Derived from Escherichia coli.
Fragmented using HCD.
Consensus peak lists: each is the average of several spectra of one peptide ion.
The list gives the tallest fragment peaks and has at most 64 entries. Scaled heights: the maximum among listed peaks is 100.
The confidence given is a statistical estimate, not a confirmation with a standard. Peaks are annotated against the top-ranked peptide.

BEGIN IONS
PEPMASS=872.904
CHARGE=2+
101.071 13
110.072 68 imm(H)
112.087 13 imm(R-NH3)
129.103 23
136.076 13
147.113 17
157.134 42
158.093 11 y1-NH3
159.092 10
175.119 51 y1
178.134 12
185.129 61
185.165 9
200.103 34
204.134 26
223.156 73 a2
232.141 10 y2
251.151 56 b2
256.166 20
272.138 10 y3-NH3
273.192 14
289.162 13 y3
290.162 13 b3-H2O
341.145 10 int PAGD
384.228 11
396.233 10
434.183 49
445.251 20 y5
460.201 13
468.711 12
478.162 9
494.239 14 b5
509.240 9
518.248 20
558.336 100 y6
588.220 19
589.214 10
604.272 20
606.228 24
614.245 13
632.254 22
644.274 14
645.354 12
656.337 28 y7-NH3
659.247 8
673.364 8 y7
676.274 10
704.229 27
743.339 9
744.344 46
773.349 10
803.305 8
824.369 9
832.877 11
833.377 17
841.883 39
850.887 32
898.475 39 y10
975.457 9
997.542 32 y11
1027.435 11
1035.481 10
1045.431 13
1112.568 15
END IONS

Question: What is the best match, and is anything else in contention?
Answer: HLGADTDVPAGDIGVGGR plus a potassium ion in place of a proton (+37.956 Da), site not determined
Chance of being right: 0.99

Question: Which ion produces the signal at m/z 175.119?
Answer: At m/z 175.119 the ion is y1, which denotes the last residue (R), charge 1+.

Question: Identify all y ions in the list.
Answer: y1, y2, y3, y5, y6, y7, y10 and y11.

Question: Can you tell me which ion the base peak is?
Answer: Peak m/z 558.336 -> y6: the last 6 residues (IGVGGR), charge 1+.

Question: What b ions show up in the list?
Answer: b2 and b5.